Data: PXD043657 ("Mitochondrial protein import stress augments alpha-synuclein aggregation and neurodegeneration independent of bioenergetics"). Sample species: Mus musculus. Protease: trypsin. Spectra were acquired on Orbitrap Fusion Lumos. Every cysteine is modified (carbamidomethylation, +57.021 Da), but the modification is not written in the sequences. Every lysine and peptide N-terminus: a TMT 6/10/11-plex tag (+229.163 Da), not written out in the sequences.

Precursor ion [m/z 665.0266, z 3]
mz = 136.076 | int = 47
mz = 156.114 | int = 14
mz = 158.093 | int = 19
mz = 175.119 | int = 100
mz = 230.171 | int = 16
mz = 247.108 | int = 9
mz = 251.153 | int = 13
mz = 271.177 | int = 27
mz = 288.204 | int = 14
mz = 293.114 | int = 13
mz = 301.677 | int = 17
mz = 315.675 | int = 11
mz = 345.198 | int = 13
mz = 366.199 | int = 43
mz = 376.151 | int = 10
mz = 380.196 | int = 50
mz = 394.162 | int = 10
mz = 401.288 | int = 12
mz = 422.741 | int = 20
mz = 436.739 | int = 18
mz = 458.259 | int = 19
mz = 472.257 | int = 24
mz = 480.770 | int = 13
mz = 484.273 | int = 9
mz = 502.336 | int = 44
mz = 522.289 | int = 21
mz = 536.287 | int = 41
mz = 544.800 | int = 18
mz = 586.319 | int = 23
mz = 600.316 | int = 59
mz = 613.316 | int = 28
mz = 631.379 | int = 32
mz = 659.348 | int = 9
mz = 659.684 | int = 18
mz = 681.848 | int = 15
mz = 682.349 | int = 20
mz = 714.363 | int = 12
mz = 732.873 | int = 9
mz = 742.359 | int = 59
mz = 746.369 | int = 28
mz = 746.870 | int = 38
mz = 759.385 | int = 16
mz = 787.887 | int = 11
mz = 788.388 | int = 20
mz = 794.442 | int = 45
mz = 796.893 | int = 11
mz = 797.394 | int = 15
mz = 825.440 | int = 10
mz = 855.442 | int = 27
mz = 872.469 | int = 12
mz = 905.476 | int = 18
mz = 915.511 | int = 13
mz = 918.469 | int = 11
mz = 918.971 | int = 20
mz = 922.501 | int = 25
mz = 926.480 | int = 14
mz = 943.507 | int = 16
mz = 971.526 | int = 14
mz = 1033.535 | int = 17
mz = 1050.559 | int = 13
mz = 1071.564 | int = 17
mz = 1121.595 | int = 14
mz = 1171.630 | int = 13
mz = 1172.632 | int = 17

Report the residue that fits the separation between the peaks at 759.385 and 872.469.
Spacing 113.084 -> leucine or isoleucine (L/I), residue mass 113.084.

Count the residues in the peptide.
14 residues.

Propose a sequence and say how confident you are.
DREELAQQYETILR
Posterior probability: 99%
Other possibilities: none in contention

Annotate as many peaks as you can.
136.08: imm(Y) | 158.09: y1-NH3+ | 175.12: y1+ | 230.17: whole tag | 251.15: b2++ | 271.18: y2-NH3+ | 288.20: y2+ | 293.11: YE internal | 315.68: b3++ | 345.20: b1+ | 376.15: YET-H2O internal | 380.20: b4++ | 394.16: YET internal | 401.29: y3+ | 436.74: b5++ | 472.26: b6++ | 484.27: b2-NH3+ | 502.34: y4+ | 536.29: b7++ | 600.32: b8++ | 613.32: b3-NH3+ | 631.38: y5+ | 659.35: parent-NH3+++ | 659.68: parent-NH3+++ isotope | 681.85: b9++ | 682.35: b9++ isotope | 742.36: b4-NH3+ | 746.37: b10++ | 746.87: b10++ isotope | 759.39: b4+ | 787.89: b11-H2O++ | 788.39: b11-H2O++ isotope | 794.44: y6+ | 796.89: b11++ | 797.39: b11++ isotope | 855.44: b5-NH3+ | 872.47: b5+ | 905.48: y7-NH3+ | 915.51: a6+ | 922.50: y7+ | 926.48: b6-NH3+ | 943.51: b6+ | 1033.54: y8-NH3+ | 1050.56: y8+ | 1071.56: b7+ | 1121.60: y9+

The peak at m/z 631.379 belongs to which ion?
m/z 631.379 is y5+: the last 5 residues (ETILR), charge 1+.